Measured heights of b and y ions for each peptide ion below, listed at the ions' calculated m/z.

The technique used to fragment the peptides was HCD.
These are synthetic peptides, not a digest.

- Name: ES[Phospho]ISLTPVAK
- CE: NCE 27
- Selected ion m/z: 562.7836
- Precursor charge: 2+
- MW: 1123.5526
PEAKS
- (147.113;9) = y1
- (218.150;12) = y2
- (297.048;5) = b2
- (358.221;4) = y7²⁺
- (414.271;63) = y4
- (515.319;61) = y5
- (628.403;38) = y6
- (715.435;100) = y7
- (828.519;10) = y8

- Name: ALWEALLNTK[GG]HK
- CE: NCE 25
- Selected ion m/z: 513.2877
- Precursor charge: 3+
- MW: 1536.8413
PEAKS
- (185.128;10) = b2
- (371.208;2) = b3
- (427.746;2) = y6²⁺
- (484.288;3) = y7²⁺
- (500.250;2) = b4
- (519.806;15) = y8²⁺
- (584.328;24) = y9²⁺
- (627.357;1) = y4
- (677.367;100) = y10²⁺
- (733.909;3) = y11²⁺
- (741.400;4) = y5
- (854.484;3) = y6
- (967.568;1) = y7
- (1038.605;2) = y8

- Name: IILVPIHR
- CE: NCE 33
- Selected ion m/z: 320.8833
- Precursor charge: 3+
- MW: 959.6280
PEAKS
- (175.119;43) = y1
- (227.175;26) = b2
- (261.661;29) = y4²⁺
- (312.178;36) = y2
- (425.262;33) = y3
- (522.315;100) = y4
- (621.383;18) = y5
- (734.467;5) = y6

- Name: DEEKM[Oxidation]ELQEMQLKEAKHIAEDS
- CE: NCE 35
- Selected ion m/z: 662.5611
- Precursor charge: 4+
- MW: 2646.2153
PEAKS
- (106.050;93) = y1
- (221.077;51) = y2
- (245.077;100) = b2
- (325.129;4) = b5²⁺
- (350.119;9) = y3
- (374.119;26) = b3
- (389.650;30) = b6²⁺
- (400.201;9) = y7²⁺
- (421.157;9) = y4
- (435.719;3) = y8²⁺
- (446.192;7) = b7²⁺
- (502.214;26) = b4
- (510.221;6) = b8²⁺
- (564.288;9) = y10²⁺
- (574.742;6) = b9²⁺
- (586.289;4) = y15³⁺
- (620.830;4) = y11²⁺
- (649.250;17) = b5
- (671.299;26) = y6
- (684.859;9) = y12²⁺
- (750.380;24) = y13²⁺
- (758.708;6) = y19³⁺
- (766.708;6) = b19³⁺
- (778.292;97) = b6
- (799.394;11) = y7
- (814.901;36) = y14²⁺
- (848.065;7) = b21³⁺
- (870.432;54) = y8
- (878.930;23) = y15²⁺
- (891.376;16) = b7
- (935.472;6) = y16²⁺
- (999.474;11) = y9
- (1127.569;14) = y10
- (1240.653;6) = y11

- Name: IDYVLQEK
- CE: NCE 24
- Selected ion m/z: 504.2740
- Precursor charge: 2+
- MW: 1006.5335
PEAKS
- (147.113;2) = y1
- (229.118;52) = b2
- (276.155;4) = y2
- (390.219;12) = y6²⁺
- (392.182;16) = b3
- (404.214;7) = y3
- (491.250;7) = b4
- (517.298;42) = y4
- (616.366;31) = y5
- (779.430;100) = y6
- (894.457;71) = y7

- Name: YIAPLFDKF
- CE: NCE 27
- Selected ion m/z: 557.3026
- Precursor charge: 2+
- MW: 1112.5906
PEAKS
- (166.086;3) = y1
- (277.155;65) = b2
- (294.181;4) = y2
- (348.192;19) = b3
- (383.710;20) = y6²⁺
- (409.208;5) = y3
- (419.229;16) = y7²⁺
- (556.277;9) = y4
- (669.361;6) = y5
- (766.413;62) = y6
- (820.424;2) = b7
- (837.451;100) = y7
- (950.535;7) = y8

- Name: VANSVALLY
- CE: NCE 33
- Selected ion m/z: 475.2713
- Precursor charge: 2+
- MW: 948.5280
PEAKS
- (171.113;8) = b2
- (182.081;100) = y1
- (285.156;6) = b3
- (295.165;19) = y2
- (372.188;12) = b4
- (471.256;6) = b5
- (542.293;16) = b6
- (655.377;6) = b7

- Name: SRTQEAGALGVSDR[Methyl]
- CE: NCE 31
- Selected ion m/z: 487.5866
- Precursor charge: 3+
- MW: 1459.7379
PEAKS
- (189.135;12) = y1
- (245.635;1) = y4²⁺
- (301.648;1) = b5²⁺
- (304.162;2) = y2
- (330.687;3) = y6²⁺
- (337.167;1) = b6²⁺
- (365.678;4) = b7²⁺
- (391.194;24) = y3
- (401.196;5) = b8²⁺
- (473.247;4) = b4
- (490.262;17) = y4
- (547.283;100) = y5
- (602.289;11) = b5
- (660.367;18) = y6
- (673.326;5) = b6
- (730.348;27) = b7
- (788.426;8) = y8
- (801.385;61) = b8
- (914.469;3) = b9
- (971.490;7) = b10

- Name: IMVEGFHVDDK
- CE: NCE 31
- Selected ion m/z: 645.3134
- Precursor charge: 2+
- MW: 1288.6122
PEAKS
- (147.113;15) = y1
- (245.132;83) = b2
- (262.140;28) = y2
- (344.200;10) = b3
- (377.167;12) = y3
- (409.196;4) = y7²⁺
- (473.243;2) = b4
- (473.717;6) = y8²⁺
- (476.235;12) = y4
- (523.251;24) = y9²⁺
- (588.771;25) = y10²⁺
- (613.294;26) = y5
- (760.362;8) = y6
- (814.392;6) = b7
- (817.384;49) = y7
- (913.460;6) = b8
- (946.427;63) = y8
- (1028.487;13) = b9
- (1045.495;100) = y9
- (1143.514;3) = b10
- (1176.535;23) = y10